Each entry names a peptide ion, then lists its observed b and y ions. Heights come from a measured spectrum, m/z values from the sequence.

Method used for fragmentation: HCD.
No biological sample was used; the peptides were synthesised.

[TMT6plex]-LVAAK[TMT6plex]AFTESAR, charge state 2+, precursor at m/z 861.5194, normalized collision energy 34
(175.119, 60%) "y1"
(246.156, 9%) "y2"
(333.188, 45%) "y3"
(343.254, 100%) "b1"
(442.323, 56%) "b2"
(462.231, 9%) "y4"
(506.850, 8%) "b6++"
(513.360, 37%) "b3"
(563.278, 9%) "y5"
(569.825, 4%) "y8++"
(580.384, 12%) "b7++"
(584.397, 24%) "b4"
(605.343, 6%) "y9++"
(630.908, 7%) "b8++"
(640.862, 11%) "y10++"
(690.396, 15%) "y11++"
(695.429, 17%) "b9++"
(710.347, 13%) "y6"
(738.945, 13%) "b10++"
(774.464, 14%) "b11++"
(781.384, 19%) "y7"
(941.655, 16%) "b5"
(1012.692, 9%) "b6"
(1138.642, 11%) "y8"
(1159.760, 8%) "b7"
(1209.679, 23%) "y9"
(1280.716, 48%) "y10"
(1379.784, 50%) "y11"
(1389.851, 14%) "b9"
(1476.883, 6%) "b10"

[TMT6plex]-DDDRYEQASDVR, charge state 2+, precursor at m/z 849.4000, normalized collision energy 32
(175.119, 11%) "y1"
(274.187, 100%) "y2"
(345.197, 4%) "b1"
(460.224, 6%) "b2"
(562.278, 6%) "y9++"
(575.251, 9%) "b3"
(619.792, 14%) "y10++"
(675.342, 4%) "y6"
(677.305, 13%) "y11++"
(712.810, 7%) "b10++"
(731.352, 2%) "b4"
(762.344, 2%) "b11++"
(967.448, 2%) "y8"
(1023.458, 3%) "b6"
(1123.549, 5%) "y9"
(1238.576, 2%) "y10"
(1424.613, 53%) "b10"
(1523.681, 3%) "b11"

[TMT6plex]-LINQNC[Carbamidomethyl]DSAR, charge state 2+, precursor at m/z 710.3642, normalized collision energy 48
(175.119, 79%) "y1"
(246.156, 13%) "y2"
(333.188, 84%) "y3"
(343.254, 100%) "b1"
(448.215, 7%) "y4"
(456.338, 39%) "b2"
(570.381, 29%) "b3"
(608.246, 6%) "y5"
(698.440, 10%) "b4"
(722.289, 4%) "y6"
(812.483, 4%) "b5"
(850.347, 2%) "y7"
(964.390, 4%) "y8"
(1077.474, 3%) "y9"
(1087.540, 1%) "b7"

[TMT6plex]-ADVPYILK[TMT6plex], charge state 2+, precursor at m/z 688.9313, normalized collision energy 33
(301.207, 11%) "b1"
(376.276, 29%) "y1"
(416.234, 100%) "b2"
(489.360, 26%) "y2"
(515.303, 56%) "b3"
(602.444, 12%) "y3"
(612.355, 4%) "b4"
(765.507, 8%) "y4"
(775.419, 13%) "b5"
(862.560, 89%) "y5"
(888.503, 19%) "b6"
(961.628, 31%) "y6"
(1001.587, 11%) "b7"
(1076.655, 12%) "y7"

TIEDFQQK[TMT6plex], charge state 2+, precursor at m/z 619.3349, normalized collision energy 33
(215.139, 60%) "b2"
(344.182, 4%) "b3"
(376.276, 89%) "y1"
(459.209, 16%) "b4"
(504.334, 100%) "y2"
(632.393, 64%) "y3"
(779.461, 41%) "y4"
(894.488, 49%) "y5"
(1023.531, 65%) "y6"

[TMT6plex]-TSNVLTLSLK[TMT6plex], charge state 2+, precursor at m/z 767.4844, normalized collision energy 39
(331.218, 51%) "b1"
(376.276, 100%) "y1"
(418.250, 27%) "b2"
(489.360, 34%) "y2"
(532.293, 70%) "b3"
(576.392, 57%) "y3"
(631.361, 61%) "b4"
(689.476, 27%) "y4"
(744.445, 43%) "b5"
(790.524, 38%) "y5"
(845.493, 30%) "b6"
(903.608, 29%) "y6"
(958.577, 16%) "b7"
(1002.676, 8%) "y7"
(1045.609, 17%) "b8"
(1116.719, 6%) "y8"
(1158.693, 4%) "b9"
(1203.751, 10%) "y9"

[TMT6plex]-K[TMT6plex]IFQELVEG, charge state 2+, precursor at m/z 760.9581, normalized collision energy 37
(205.082, 2%) "y2"
(304.150, 1%) "y3"
(488.323, 20%) "b4++"
(552.845, 100%) "b5++"
(587.428, 5%) "b1"
(609.387, 59%) "b6++"
(658.921, 17%) "b7++"
(700.512, 3%) "b2"
(723.442, 7%) "b8++"
(847.581, 2%) "b3"
(975.639, 3%) "b4"
(1104.682, 7%) "b5"
(1217.766, 3%) "b6"